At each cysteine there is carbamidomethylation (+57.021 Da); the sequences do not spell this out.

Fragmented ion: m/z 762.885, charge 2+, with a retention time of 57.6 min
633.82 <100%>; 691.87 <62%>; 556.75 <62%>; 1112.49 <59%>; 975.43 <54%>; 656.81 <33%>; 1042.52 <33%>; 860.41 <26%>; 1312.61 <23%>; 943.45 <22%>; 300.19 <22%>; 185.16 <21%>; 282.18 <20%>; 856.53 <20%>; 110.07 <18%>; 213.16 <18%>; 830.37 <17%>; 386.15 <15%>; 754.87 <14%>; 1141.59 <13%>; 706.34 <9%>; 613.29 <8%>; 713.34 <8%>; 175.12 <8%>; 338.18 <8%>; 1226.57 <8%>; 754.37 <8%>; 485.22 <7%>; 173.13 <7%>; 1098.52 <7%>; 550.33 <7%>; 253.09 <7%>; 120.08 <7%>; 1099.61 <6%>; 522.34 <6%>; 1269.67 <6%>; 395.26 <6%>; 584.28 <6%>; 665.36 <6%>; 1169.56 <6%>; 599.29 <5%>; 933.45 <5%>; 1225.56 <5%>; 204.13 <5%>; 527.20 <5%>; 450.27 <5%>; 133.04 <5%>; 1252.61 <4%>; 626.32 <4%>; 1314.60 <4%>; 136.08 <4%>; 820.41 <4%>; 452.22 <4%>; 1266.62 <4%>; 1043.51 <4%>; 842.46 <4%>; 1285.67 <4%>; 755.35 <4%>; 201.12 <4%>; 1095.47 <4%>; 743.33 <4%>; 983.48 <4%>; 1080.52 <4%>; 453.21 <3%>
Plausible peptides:
1. LVSIHDFNFNYR	very high, 99%
Elemental formula: C71H101N19O19; Calculated mass: 1523.7521 Da; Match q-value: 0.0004; Protein's organism: Homo sapiens; Precursor neutral mass: 1523.755 Da; Specificity: one end was not made by the enzyme
Annotation: imm(H) at 110.07 | imm(F) at 120.08 | imm(Y) at 136.08 | int(SI-CO) at 173.13 | y1 at 175.12 | a2 at 185.16 | int(SI) at 201.12 | b2 at 213.16 | int(HD) at 253.09 | b3-H2O at 282.18 | b3 at 300.19 | y2 at 338.18 | b4-H2O at 395.26 | y3 at 452.22 | int(SIHD) at 453.21 | a5 at 522.34 | b5 at 550.33 | y8++ at 556.75 | y4 at 599.29 | y9++ at 613.29 | y10++ at 656.81 | b6 at 665.36 | y11++ at 706.34 | y5 at 713.34 | prec-NH3++ at 754.37 | y6 at 860.41 | y7 at 975.43 | y8-NH3 at 1095.47 | y8 at 1112.49 | b10-H2O at 1169.56 | y9 at 1225.56 | y10 at 1312.61

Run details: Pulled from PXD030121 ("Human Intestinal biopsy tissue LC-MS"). Source organism: Homo sapiens. Conditions of this sample: material: colon biopsy tissue; clinical group: severe ulcerative colitis; treatment: none (no infliximab history). Digestion protease: trypsin. Which instrument and fragmentation? Orbitrap Exploris 480 and HCD.